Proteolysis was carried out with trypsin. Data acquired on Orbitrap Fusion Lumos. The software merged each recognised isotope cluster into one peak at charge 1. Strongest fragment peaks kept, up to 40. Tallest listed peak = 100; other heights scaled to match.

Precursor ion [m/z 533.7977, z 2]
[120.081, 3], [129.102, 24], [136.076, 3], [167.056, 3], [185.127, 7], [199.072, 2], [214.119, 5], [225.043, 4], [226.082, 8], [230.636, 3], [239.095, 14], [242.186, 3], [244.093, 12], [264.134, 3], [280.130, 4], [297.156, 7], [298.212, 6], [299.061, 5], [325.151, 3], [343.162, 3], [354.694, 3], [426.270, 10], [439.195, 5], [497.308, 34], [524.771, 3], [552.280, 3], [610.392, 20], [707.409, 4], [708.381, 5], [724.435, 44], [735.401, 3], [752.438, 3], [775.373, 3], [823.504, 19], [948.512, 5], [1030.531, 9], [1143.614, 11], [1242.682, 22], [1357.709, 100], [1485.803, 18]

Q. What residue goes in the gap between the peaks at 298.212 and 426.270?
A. Gap 128.058: glutamine (Q), residue mass 128.059.

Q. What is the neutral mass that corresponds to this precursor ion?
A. By the relation M = (m/z − 1.00728) × 2, M is 1065.581 Da.

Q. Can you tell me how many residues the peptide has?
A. 9 amino acid residues.

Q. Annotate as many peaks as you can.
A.
y_1+ +R[+10.0083]: 185.127
y_2+ +I: 298.212
y_3+ +Q: 426.270
y_4+ +A: 497.308
y_5+ +L: 610.392
y_6+ +N: 724.435
y_7+ +V: 823.504
b_2+ +EN: 244.093
b_3+ +V: 343.162
y_6-NH3+: 707.409
b_2-H2O+: 226.082
b_3-H2O+: 325.151
b_4-H2O+: 439.195
b_5-H2O+: 552.280

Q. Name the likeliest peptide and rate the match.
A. ENVNLAQIR[+10.0083]
Match confidence: 99%
Could also be: nothing close